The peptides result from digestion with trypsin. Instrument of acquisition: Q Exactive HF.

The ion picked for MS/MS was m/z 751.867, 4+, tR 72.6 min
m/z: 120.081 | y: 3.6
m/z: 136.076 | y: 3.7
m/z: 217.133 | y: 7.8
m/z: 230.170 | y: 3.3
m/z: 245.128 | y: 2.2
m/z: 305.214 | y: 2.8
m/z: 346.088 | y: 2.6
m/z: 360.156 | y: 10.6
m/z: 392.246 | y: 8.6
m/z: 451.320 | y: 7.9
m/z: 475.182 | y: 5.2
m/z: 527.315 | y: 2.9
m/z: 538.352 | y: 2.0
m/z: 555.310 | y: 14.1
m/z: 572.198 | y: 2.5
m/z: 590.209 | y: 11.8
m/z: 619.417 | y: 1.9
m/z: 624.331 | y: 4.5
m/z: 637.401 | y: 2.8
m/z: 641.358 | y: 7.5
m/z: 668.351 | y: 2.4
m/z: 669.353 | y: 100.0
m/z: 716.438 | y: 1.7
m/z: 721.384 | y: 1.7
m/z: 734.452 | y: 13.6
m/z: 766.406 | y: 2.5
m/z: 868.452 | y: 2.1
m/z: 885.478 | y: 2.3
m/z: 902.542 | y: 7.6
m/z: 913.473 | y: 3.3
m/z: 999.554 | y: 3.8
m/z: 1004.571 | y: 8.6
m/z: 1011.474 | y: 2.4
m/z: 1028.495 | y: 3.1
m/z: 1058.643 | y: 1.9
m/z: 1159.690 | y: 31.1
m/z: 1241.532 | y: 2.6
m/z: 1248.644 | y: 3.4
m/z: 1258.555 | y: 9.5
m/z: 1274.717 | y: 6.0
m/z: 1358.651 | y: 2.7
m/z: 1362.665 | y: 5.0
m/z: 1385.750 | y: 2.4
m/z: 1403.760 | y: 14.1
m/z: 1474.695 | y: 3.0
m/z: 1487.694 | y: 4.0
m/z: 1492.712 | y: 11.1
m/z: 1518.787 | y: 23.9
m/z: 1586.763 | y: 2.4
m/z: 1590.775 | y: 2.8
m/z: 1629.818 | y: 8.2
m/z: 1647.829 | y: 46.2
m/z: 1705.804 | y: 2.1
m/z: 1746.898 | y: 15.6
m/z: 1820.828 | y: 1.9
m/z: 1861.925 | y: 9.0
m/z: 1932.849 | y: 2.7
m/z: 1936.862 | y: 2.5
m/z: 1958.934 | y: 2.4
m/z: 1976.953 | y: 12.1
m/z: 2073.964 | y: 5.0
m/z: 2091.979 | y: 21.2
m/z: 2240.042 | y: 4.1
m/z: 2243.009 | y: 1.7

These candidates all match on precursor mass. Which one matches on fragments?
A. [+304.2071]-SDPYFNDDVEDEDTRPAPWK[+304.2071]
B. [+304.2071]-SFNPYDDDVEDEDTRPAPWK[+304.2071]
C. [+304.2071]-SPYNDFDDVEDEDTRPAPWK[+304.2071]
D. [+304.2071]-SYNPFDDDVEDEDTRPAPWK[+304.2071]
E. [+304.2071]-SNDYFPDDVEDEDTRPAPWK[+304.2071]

D; [+304.2071]-SYNPFDDDVEDEDTRPAPWK[+304.2071].

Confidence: 99%
Matched peaks: 669.35 = b(3), 1647.83 = y(11), 1159.69 = y(7), 1518.79 = y(10), 2091.98 = y(15), 1746.90 = y(12), 555.31 = b(2), 1403.76 = y(9), 734.45 = y(3), 1976.95 = y(14), 590.21 = internal-PFDDD, 360.16 = internal-PFD, 1258.56 = b(8), 1861.93 = y(13), 392.25 = b(1), 1629.82 = y(11)-H2O, 451.32 = y(1), 217.13 = internal-PF-CO, 902.54 = y(5), 641.36 = a(3), 1274.72 = y(8), 475.18 = internal-PFDD, 2073.96 = y(15)-H2O, 136.08 = immonium Y, 120.08 = immonium F, 913.47 = b(5), 1028.50 = b(6), 527.32 = a(2), 637.40 = y(2), 305.21 = cleaved tag, 346.09 = internal-DDD, 1241.53 = b(8)-NH3, 766.41 = b(4), 1958.93 = y(14)-H2O, 1011.47 = b(6)-NH3, 1385.75 = y(9)-H2O, 885.48 = a(5), 245.13 = internal-PF, 1058.64 = y(6), 716.44 = y(3)-H2O